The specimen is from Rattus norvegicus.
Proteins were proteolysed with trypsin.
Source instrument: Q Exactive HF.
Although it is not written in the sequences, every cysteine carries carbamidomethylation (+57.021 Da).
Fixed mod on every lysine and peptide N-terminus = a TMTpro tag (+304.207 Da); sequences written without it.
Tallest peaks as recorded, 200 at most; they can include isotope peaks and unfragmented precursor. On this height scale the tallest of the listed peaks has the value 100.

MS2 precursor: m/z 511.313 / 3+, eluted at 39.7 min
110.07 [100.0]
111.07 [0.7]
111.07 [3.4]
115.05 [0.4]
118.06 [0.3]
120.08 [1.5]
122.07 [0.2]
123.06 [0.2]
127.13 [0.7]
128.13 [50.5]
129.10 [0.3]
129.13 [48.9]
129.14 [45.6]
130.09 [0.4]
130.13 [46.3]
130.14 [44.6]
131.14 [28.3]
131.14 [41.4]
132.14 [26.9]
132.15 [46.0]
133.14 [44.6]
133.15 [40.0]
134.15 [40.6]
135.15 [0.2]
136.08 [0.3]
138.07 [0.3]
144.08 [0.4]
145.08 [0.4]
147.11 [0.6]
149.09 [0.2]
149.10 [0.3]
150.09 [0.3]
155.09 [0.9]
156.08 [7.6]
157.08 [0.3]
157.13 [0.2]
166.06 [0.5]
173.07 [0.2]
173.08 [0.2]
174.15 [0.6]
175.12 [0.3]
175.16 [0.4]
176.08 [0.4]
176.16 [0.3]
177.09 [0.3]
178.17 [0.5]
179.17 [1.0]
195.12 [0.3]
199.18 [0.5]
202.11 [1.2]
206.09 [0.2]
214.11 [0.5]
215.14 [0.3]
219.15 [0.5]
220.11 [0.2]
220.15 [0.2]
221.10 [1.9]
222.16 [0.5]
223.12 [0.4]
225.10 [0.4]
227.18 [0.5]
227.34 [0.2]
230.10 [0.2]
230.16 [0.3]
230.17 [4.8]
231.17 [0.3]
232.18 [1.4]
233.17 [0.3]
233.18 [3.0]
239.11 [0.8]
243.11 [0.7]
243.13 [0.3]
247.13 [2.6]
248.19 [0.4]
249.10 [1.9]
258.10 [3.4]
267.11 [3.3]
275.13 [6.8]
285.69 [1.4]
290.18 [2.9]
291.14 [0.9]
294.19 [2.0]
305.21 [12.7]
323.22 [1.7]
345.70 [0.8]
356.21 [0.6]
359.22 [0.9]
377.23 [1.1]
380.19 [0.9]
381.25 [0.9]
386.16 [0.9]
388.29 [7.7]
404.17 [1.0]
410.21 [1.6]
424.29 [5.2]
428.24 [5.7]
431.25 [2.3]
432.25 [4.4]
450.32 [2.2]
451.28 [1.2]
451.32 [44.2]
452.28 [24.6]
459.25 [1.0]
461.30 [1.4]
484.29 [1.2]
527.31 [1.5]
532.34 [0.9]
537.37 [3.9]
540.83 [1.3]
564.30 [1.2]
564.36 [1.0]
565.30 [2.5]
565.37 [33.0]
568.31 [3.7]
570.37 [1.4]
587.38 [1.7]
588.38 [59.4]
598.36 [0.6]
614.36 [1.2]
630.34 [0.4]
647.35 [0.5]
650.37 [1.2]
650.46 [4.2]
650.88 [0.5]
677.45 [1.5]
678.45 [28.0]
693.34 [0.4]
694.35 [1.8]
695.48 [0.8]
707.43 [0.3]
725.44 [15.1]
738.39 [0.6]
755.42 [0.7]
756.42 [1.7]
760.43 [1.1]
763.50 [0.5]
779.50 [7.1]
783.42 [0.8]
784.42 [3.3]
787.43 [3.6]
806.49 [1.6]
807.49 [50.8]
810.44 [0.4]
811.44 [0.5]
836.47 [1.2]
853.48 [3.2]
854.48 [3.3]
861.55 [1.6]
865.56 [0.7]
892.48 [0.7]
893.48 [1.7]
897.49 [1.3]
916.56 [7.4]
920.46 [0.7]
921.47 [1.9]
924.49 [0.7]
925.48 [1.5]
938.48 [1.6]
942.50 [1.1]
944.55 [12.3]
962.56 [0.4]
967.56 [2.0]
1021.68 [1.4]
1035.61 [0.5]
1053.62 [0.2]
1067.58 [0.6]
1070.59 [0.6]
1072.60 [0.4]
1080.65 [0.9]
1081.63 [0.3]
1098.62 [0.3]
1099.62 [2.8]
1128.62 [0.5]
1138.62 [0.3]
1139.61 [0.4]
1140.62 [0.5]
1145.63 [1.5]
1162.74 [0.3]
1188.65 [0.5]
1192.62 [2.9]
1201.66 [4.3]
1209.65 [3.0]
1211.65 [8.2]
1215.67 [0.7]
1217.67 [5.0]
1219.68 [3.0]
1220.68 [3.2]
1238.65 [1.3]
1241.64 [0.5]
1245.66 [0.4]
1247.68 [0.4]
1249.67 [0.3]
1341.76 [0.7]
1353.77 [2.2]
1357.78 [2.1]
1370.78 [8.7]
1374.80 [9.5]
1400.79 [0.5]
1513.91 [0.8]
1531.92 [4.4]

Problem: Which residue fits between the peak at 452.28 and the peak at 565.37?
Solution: The gap amounts to 113.09; the matching residue is leucine or isoleucine (L/I) at residue mass 113.08.

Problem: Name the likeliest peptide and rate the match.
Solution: FLLEHHK
Confidence: very strong, 99%

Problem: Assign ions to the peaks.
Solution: 451.32 -> y1, 588.38 -> y2, 725.44 -> y3, 854.48 -> y4, 967.56 -> y5, 484.29 -> y5++, 1080.65 -> y6, 540.83 -> y6++, 452.28 -> b1, 565.37 -> b2, 678.45 -> b3, 807.49 -> b4, 944.55 -> b5, 570.37 -> y2-H2O, 707.43 -> y3-H2O, 836.47 -> y4-H2O, 424.29 -> a1, 537.37 -> a2, 650.46 -> a3, 779.50 -> a4, 916.56 -> a5, 1531.92 -> parent, 199.18 -> internal-LL-CO, 215.14 -> internal-LE-CO, 227.18 -> internal-LL, 239.11 -> internal-EH-CO, 243.13 -> internal-LE, 247.13 -> internal-HH-CO, 249.10 -> internal-EH-H2O, 267.11 -> internal-EH, 275.13 -> internal-HH, 380.19 -> internal-LEH, 386.16 -> internal-EHH-H2O, 404.17 -> internal-EHH, 110.07 -> H immonium, 120.08 -> F immonium, 305.21 -> tag ion, 127.13 -> reporter ion, 128.13 -> reporter ion, 129.13 -> reporter ion, 129.14 -> reporter ion, 130.13 -> reporter ion, 130.14 -> reporter ion, 131.14 -> reporter ion, 131.14 -> reporter ion, 132.14 -> reporter ion, 132.15 -> reporter ion, 133.14 -> reporter ion, 133.15 -> reporter ion, 134.15 -> reporter ion, 135.15 -> reporter ion, 111.07 -> H immonium iso1

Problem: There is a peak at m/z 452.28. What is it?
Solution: It is b1 at m/z 452.28: the first residue (F), charge 1+.

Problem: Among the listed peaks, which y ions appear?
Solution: y1, y2, y3, y4, y5 and y6.

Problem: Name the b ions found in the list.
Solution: b1, b2, b3, b4 and b5.

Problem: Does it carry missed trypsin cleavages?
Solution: The peptide contains none.